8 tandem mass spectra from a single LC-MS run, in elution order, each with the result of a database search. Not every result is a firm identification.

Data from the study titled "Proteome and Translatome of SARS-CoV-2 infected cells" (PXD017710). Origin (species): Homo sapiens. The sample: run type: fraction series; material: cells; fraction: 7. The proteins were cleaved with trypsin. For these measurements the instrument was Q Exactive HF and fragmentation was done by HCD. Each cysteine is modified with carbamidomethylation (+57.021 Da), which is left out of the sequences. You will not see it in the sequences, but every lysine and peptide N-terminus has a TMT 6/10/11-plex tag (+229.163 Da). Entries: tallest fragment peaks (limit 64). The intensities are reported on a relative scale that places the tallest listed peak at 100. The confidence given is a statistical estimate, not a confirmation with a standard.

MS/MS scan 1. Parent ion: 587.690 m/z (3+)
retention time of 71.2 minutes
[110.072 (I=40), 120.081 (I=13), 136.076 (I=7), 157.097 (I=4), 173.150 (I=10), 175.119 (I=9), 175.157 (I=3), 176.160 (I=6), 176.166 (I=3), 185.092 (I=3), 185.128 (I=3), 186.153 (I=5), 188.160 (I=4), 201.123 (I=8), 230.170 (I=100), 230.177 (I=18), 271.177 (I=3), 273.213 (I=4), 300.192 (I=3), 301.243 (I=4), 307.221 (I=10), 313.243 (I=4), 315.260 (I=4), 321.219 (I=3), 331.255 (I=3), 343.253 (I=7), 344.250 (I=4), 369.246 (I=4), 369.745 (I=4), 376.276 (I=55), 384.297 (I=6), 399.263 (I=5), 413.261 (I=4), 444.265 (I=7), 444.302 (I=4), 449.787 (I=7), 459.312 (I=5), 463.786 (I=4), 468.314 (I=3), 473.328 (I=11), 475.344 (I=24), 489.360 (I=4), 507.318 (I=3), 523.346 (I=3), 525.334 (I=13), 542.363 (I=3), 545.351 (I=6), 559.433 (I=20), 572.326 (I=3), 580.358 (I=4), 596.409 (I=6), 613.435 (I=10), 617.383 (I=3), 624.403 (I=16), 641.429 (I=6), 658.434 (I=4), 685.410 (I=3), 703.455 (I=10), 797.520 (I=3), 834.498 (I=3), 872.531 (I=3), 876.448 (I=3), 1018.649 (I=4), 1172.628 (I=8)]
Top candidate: RVGVPSTMDLVK via the M+1 peak
Posterior probability: 99%
Alternative assignments: none found
Backbone bonds with an ion: 9 of 11
Protein match: ATP-dependent RNA helicase DDX50 (DDX50, Q9BQ39)
Neutral mass: 1760.048 Da (M+1 peak)
Peak assignments: 230.170 is cleaved tag | 321.219 is b4++ | 369.745 is b5++ | 376.276 is y1 | 413.261 is b6++ | 463.786 is b7++ | 468.314 is b2-NH3 | 475.344 is y2 | 525.334 is b3-NH3 | 542.363 is b3 | 613.435 is a4 | 624.403 is b4-NH3 | 641.429 is b4 | 703.455 is y4 | 834.498 is y5 | 1172.628 is b9

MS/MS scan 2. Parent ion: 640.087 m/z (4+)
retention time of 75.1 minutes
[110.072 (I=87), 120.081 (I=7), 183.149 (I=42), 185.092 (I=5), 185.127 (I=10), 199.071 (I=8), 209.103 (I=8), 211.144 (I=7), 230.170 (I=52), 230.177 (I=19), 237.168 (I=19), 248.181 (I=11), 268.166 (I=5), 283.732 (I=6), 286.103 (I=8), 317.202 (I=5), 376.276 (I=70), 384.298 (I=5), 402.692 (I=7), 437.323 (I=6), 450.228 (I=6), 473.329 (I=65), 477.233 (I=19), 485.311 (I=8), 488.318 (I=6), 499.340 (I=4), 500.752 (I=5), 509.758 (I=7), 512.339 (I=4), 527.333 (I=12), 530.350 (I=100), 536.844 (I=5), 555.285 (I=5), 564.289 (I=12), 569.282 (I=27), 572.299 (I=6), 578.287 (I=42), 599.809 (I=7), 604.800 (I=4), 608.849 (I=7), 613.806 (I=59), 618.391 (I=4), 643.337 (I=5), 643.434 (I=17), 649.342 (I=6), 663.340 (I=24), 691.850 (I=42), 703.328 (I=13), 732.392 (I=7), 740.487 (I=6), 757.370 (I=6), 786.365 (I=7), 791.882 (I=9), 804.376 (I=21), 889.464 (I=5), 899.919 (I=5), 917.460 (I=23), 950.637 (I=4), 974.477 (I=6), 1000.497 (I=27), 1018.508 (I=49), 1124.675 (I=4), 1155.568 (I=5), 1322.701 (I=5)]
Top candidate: SCPETLTHAVGMSESPIGPK via the M+1 peak
Posterior probability: 99%
Alternative assignments: none found
Backbone bonds with an ion: 16 of 19
Protein match: Tensin-3 (TNS3, Q68CZ2)
Neutral mass: 2556.319 Da (M+1 peak)
Peak assignments: 110.072 is immonium H | 183.149 is int PI-CO | 185.092 is int SP | 209.103 is int HA | 211.144 is int PI | 230.170 is cleaved tag | 237.168 is y2++ | 268.166 is int PIG | 317.202 is b1 | 376.276 is y1 | 473.329 is y2 | 477.233 is b2 | 512.339 is y3-H2O | 530.350 is y3 | 569.282 is b8-H2O++ | 578.287 is b8++ | 604.800 is b9-H2O++ | 613.806 is b9++ | 643.434 is y4 | 663.340 is b10++ | 691.850 is b11++ | 703.328 is b4 | 740.487 is y5 | 757.370 is b12++ | 786.365 is b5-H2O | 791.882 is b13-H2O++ | 804.376 is b5 | 889.464 is a6 | 899.919 is b15-H2O++ | 917.460 is b6 | 1000.497 is b7-H2O | 1018.508 is b7 | 1155.568 is b8

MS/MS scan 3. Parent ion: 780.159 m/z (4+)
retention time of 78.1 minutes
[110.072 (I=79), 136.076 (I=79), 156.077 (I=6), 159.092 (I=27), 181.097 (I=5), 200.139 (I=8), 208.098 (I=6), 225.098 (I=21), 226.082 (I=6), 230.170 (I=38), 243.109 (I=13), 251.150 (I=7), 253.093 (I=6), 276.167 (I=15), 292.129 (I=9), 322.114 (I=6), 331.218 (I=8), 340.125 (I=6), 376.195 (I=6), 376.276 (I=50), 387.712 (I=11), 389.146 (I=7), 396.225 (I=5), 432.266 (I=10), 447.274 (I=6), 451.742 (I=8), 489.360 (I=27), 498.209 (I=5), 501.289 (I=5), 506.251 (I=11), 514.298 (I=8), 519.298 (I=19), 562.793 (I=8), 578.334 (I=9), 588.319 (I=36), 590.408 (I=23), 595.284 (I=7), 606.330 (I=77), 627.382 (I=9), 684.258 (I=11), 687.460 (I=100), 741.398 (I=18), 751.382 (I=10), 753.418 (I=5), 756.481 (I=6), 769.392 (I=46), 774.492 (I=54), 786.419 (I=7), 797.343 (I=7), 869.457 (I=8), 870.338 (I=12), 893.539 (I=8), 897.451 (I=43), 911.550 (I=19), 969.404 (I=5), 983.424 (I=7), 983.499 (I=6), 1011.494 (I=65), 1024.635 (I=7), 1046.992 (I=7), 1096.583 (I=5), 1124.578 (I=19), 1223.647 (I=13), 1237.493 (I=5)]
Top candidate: TTSSYQNLVWSDHSQELHSPTLK via the M+1 peak
Posterior probability: 99%
Alternative assignments: none found
Backbone bonds with an ion: 17 of 22
Protein match: Protein POF1B (POF1B, Q8WVV4)
Neutral mass: 3116.607 Da (M+1 peak)
Peak assignments: 110.072 is immonium H | 136.076 is immonium Y | 159.092 is immonium W | 225.098 is int HS | 230.170 is cleaved tag | 243.109 is int QN | 251.150 is int LH | 253.093 is int DH | 292.129 is int YQ | 322.114 is int SDH-H2O | 331.218 is b1 | 340.125 is int SDH | 376.276 is y1 | 389.146 is int WSD | 432.266 is b2 | 447.274 is y6-H2O++ | 489.360 is y2 | 501.289 is b3-H2O | 519.298 is b3 | 578.334 is a4 | 588.319 is b4-H2O | 590.408 is y3 | 606.330 is b4 | 687.460 is y4 | 741.398 is a5 | 751.382 is b5-H2O | 753.418 is y11++ | 756.481 is y5-H2O | 769.392 is b5 | 774.492 is y5 | 869.457 is a6 | 893.539 is y6-H2O | 897.451 is b6 | 911.550 is y6 | 983.499 is a7 | 1011.494 is b7 | 1024.635 is y7 | 1046.992 is b16++ | 1096.583 is a8 | 1124.578 is b8 | 1223.647 is b9

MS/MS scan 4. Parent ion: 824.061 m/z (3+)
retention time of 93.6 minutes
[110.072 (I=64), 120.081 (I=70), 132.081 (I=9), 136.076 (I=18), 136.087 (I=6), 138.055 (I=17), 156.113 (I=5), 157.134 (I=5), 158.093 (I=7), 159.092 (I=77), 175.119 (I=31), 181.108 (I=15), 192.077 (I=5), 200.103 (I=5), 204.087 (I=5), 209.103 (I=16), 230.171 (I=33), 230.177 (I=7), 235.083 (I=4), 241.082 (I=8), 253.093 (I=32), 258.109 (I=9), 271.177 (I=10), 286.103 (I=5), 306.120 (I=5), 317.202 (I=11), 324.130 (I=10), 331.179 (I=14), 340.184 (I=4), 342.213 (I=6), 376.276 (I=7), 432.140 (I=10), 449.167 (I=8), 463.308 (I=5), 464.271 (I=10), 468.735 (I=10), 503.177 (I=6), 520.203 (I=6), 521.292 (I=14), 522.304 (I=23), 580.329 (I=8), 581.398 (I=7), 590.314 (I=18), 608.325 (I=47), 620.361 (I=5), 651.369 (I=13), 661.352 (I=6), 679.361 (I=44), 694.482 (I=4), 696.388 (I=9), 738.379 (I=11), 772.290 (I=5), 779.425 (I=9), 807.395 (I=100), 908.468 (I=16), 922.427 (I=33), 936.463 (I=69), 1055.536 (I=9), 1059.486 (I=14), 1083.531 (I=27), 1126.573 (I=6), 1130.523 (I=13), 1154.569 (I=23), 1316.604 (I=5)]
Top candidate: SFGSAQEFAWAHDS(-18.01)SEYAIR
Posterior probability: 85%
Alternative assignments: SFGSAQEFAWAHDSS(-18.01)EYAIR, 5%
Backbone bonds with an ion: 15 of 19
Protein match: Coatomer subunit beta' (COPB2, P35606)
Neutral mass: 2469.161 Da
Peak assignments (first sequence): 110.072 is immonium H | 120.081 is immonium F | 136.076 is immonium Y | 158.093 is y1-NH3 | 159.092 is immonium W | 175.119 is y1 | 181.108 is int AH-CO | 200.103 is int AQ | 209.103 is int AH | 230.171 is cleaved tag | 253.093 is int HD | 258.109 is int QE | 271.177 is y2-NH3 | 286.103 is int S(-18.01)SE | 317.202 is b1 | 324.130 is int AHD | 342.213 is y3-NH3 | 449.167 is int S(-18.01)SEY | 464.271 is b2 | 521.292 is b3 | 522.304 is y4 | 580.329 is a4 | 590.314 is b4-H2O | 608.325 is b4 | 651.369 is a5 | 661.352 is b5-H2O | 679.361 is b5 | 738.379 is y6 | 807.395 is y7 | 908.468 is a7 | 922.427 is y8 | 936.463 is b7 | 1055.536 is a8 | 1059.486 is y9 | 1083.531 is b8 | 1126.573 is a9 | 1130.523 is y10 | 1154.569 is b9 | 1316.604 is y11

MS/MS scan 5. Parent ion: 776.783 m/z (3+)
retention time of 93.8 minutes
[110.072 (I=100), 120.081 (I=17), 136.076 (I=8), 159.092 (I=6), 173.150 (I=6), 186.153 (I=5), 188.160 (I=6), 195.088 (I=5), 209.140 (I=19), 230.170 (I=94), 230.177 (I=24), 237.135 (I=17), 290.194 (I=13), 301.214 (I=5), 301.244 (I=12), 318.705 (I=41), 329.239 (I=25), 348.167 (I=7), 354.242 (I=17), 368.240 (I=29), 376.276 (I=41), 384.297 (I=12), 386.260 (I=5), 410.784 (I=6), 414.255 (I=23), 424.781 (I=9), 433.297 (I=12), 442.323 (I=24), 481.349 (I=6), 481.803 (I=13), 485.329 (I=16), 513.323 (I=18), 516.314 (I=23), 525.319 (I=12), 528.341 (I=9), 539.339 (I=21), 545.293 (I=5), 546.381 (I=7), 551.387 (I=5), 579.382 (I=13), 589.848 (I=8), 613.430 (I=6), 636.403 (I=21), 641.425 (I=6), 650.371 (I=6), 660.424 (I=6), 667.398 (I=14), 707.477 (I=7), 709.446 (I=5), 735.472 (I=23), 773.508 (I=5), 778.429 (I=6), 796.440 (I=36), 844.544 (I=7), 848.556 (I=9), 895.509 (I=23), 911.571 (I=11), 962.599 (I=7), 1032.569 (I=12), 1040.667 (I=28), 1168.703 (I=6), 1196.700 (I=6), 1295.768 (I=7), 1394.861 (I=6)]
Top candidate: VIHGVINSFVHVEQYK via the M+1 peak
Posterior probability: 99%
Alternative assignments: none found
Backbone bonds with an ion: 15 of 15
Protein match: Cullin-2 (CUL2, Q13617)
Neutral mass: 2327.327 Da (M+1 peak)
Peak assignments: 110.072 is immonium H | 120.081 is immonium F | 136.076 is immonium Y | 195.088 is int HG | 209.140 is int VH-CO | 230.170 is cleaved tag | 237.135 is int VH | 290.194 is b3++ | 301.244 is a1 | 318.705 is b4++ | 329.239 is b1 | 368.240 is b5++ | 376.276 is y1 | 424.781 is b6++ | 442.323 is b2 | 481.803 is b7++ | 516.314 is b8-H2O++ | 525.319 is b8++ | 539.339 is y2 | 551.387 is a3 | 579.382 is b3 | 589.848 is b9-H2O++ | 636.403 is b4 | 650.371 is y3-NH3 | 667.398 is y3 | 707.477 is a5 | 735.472 is b5 | 778.429 is y4-H2O | 796.440 is y4 | 848.556 is b6 | 895.509 is y5 | 962.599 is b7 | 1032.569 is y6 | 1168.703 is a9 | 1196.700 is b9 | 1295.768 is b10

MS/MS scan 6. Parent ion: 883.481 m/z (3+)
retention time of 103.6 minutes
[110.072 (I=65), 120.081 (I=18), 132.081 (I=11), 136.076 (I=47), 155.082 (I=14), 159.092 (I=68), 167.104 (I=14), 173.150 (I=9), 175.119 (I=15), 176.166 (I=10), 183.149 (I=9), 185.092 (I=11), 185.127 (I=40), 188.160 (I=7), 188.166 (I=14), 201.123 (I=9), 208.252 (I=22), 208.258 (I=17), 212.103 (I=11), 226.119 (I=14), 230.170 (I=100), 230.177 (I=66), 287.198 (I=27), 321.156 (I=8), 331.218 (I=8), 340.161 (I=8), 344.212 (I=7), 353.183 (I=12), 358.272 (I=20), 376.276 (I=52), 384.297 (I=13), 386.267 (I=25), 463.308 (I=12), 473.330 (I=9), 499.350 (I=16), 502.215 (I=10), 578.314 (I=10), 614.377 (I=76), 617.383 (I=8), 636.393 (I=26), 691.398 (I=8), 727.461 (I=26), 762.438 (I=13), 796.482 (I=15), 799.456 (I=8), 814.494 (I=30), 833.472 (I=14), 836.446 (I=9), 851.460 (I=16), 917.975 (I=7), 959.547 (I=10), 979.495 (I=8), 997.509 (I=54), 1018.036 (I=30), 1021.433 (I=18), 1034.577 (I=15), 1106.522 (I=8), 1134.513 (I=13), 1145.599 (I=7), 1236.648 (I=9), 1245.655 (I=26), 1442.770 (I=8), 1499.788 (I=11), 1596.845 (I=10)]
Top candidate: SNFIAAVSVQAAGTQSSYPYK via the M+1 peak
Posterior probability: 65%
Alternative assignments: none found
Neutral mass: 2647.421 Da (M+1 peak)
Peak assignments: 120.081 is immonium F | 136.076 is immonium Y | 230.170 is cleaved tag | 376.276 is y1 | 578.314 is b3 | 636.393 is y3 | 691.398 is b4 | 762.438 is b5 | 799.456 is y4 | 833.472 is b6

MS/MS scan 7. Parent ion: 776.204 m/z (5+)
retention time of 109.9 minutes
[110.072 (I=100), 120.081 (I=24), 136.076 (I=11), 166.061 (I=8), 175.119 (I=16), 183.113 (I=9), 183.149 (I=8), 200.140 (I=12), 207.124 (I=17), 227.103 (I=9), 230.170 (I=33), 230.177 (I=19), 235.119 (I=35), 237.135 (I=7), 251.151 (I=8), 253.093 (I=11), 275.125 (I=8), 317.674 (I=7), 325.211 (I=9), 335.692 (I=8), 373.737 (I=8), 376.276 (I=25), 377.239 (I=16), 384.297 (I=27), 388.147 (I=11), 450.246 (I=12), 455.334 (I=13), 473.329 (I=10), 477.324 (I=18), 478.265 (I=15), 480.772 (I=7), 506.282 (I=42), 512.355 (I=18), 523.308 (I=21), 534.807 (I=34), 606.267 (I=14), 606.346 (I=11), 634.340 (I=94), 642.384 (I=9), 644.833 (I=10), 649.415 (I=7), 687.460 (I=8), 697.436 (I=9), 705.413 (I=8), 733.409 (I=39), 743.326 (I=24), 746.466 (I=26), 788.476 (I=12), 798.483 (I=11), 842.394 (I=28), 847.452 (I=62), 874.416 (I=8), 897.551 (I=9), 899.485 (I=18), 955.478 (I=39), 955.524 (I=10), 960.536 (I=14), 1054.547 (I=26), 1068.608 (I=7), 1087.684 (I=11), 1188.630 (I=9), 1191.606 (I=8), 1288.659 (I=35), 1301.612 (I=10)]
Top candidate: FEQVNLLDSNAVHHIIHDFQPHVIVHCAAER via the M+2 peak
Posterior probability: 98%
Alternative assignments: none found
Backbone bonds with an ion: 14 of 30
Protein match: Methionine adenosyltransferase 2 subunit beta (MAT2B, Q9NZL9)
Neutral mass: 3875.984 Da (M+2 peak)
Peak assignments: 110.072 is immonium H | 120.081 is immonium F | 175.119 is y1 | 207.124 is int PH-CO | 230.170 is cleaved tag | 235.119 is int PH | 237.135 is int VH | 251.151 is int HI | 253.093 is int HD | 275.125 is int HH | 377.239 is b1 | 388.147 is int DSNA | 506.282 is b2 | 606.267 is y5 | 606.346 is a3 | 634.340 is b3 | 644.833 is y11++ | 705.413 is a4 | 733.409 is b4 | 743.326 is y6 | 842.394 is y7 | 847.452 is b5 | 955.478 is y8 | 960.536 is b6 | 1054.547 is y9 | 1191.606 is y10 | 1288.659 is y11

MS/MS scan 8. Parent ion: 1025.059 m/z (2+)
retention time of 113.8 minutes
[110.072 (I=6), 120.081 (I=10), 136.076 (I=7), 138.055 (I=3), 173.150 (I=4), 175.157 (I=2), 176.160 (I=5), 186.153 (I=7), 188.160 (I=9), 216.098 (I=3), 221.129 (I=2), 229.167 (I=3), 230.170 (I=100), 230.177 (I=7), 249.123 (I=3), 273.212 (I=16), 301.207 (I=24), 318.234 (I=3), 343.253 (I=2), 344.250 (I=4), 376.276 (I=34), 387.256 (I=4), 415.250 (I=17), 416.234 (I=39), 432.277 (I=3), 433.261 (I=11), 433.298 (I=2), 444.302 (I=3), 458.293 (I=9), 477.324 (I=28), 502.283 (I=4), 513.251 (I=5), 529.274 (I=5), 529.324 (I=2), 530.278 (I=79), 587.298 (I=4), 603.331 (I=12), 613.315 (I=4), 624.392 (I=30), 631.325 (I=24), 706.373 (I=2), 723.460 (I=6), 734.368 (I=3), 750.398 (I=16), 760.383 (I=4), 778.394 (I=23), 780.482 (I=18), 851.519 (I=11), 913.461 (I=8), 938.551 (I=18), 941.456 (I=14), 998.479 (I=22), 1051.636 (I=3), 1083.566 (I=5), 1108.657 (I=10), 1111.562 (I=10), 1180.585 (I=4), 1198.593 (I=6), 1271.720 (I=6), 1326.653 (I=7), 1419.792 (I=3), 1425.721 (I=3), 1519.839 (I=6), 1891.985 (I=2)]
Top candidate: ANN(+0.98)TFYGLSAGVFTK
Posterior probability: 70%
Alternative assignments: AN(+0.98)NTFYGLSAGVFTK, 30%
Protein match: Aldehyde dehydrogenase 1A1 (ALDH1A1, P00352)
Neutral mass: 2048.103 Da
Peak assignments (first sequence): 120.081 is immonium F | 136.076 is immonium Y | 216.098 is int SAG | 221.129 is int TF-CO | 230.170 is cleaved tag | 249.123 is int TF | 273.212 is a1 | 301.207 is b1 | 376.276 is y1 | 387.256 is a2 | 415.250 is b2 | 477.324 is y2 | 502.283 is a3 | 513.251 is b3-NH3 | 530.278 is b3 | 603.331 is a4 | 613.315 is b4-H2O | 624.392 is y3 | 631.325 is b4 | 723.460 is y4 | 750.398 is a5 | 760.383 is b5-H2O | 778.394 is b5 | 780.482 is y5 | 851.519 is y6 | 913.461 is a6 | 938.551 is y7 | 941.456 is b6 | 998.479 is b7 | 1051.636 is y8 | 1083.566 is a8 | 1108.657 is y9 | 1111.562 is b8 | 1180.585 is b9-H2O | 1198.593 is b9 | 1271.720 is y10 | 1326.653 is b11 | 1425.721 is b12 | 1519.839 is y12